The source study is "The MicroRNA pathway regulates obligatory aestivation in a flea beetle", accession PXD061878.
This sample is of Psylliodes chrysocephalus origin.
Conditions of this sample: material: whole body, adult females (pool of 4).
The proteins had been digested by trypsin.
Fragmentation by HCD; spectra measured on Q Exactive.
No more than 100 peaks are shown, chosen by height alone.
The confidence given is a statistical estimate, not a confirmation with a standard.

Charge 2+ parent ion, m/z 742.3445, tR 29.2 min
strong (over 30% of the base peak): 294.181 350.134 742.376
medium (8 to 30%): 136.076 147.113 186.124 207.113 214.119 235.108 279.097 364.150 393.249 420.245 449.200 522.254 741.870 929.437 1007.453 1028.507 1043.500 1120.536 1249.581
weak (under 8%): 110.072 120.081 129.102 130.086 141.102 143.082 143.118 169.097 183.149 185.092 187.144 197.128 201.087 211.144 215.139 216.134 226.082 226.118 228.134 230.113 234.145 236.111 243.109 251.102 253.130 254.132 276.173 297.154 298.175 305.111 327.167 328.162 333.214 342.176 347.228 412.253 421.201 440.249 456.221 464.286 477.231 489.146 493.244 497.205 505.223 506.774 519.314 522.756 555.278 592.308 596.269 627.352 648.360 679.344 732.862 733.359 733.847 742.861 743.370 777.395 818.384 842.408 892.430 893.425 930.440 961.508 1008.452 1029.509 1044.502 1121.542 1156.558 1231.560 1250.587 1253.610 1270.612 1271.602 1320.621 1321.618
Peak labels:
- y1 +K, 147.11
- y3 +SV, 333.21
- y4 +S, 420.25
- y5 +V, 519.31
- y6 +E, 648.36
- y7 +E, 777.40
- y8 +D, 892.43
- y9 +D, 1007.45
- y10 +I, 1120.54
- y11 +E, 1249.58
- y12 +A, 1320.62
- b2 +YA, 235.11
- b3 +E, 364.15
- b4 +I, 477.23
- y1-H2O, 129.10
- y1-NH3, 130.09
- y11-H2O, 1231.56
- a2, 207.11
- int(DDEE), 489.15
- immonium Y, 136.08
- b2 isotope, 236.11
- y8 isotope, 893.43
- y9 isotope, 1008.45
- y10 isotope, 1121.54
- y12 isotope, 1321.62
Interpretation: YAEIDDEEVSSVK
Match probability: 99%
Formula: C63H98N14O27
Theoretical neutral mass: 1482.6726 Da
Mass error: +1.3 ppm
Bonds covered: 11 of 12
Source protein: Obscurin (PSYICH_LOCUS8494, A0A9P0GFX6)
Residues: 799-811
Organism: Psylliodes chrysocephalus
Observed mass: 1482.674 Da
Order not shown by the fragments: S11-V12
Likely interfering peptide: NVNQVSYSVGAMSK [z=2] - b2 214.12, y2 234.15, b3 328.16, b4 456.22, y5 493.24, y7 679.34, y8 842.41, y9 929.44, y10 1028.51, b12 1250.59, y12 1270.61